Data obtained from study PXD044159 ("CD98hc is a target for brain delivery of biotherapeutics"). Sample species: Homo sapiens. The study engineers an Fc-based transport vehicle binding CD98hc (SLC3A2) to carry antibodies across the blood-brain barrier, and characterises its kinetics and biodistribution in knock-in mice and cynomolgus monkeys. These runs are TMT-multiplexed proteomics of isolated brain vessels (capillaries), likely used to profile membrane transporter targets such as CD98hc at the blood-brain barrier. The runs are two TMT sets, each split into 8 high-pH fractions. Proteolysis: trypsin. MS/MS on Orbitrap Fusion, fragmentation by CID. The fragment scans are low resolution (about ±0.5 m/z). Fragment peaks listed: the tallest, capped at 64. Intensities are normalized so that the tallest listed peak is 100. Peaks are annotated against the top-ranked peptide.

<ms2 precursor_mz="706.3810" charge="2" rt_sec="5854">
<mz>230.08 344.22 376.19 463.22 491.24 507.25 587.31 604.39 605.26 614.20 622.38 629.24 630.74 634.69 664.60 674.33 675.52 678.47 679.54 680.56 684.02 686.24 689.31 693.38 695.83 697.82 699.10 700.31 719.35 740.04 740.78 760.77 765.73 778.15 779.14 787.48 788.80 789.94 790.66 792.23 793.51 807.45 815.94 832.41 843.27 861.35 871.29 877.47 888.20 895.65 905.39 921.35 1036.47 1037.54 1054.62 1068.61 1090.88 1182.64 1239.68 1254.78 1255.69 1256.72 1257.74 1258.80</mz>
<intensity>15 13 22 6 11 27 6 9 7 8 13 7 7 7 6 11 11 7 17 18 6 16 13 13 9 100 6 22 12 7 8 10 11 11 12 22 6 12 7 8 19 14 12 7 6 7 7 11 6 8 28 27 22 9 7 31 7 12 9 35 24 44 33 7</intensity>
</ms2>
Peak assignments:
* 344.22 = b1
* 376.19 = y1
* 463.22 = a2
* 491.24 = b2
* 507.25 = y2
* 587.31 = b3-H2O
* 693.38 = y3
* 697.82 = p-H2O++
* 719.35 = b4
* 807.45 = y4
* 877.47 = a5
* 905.39 = b5
* 921.35 = y5
* 1036.47 = b6
* 1037.54 = b6 13C
* 1068.61 = y6
Sequence: [TMT6plex]-NFNNWMK[TMT6plex] [very strong]
Theoretical neutral mass: 1410.7484 Da
Precursor error: -0.7 ppm
Matched intensity: 38%
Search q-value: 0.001
Species: Homo sapiens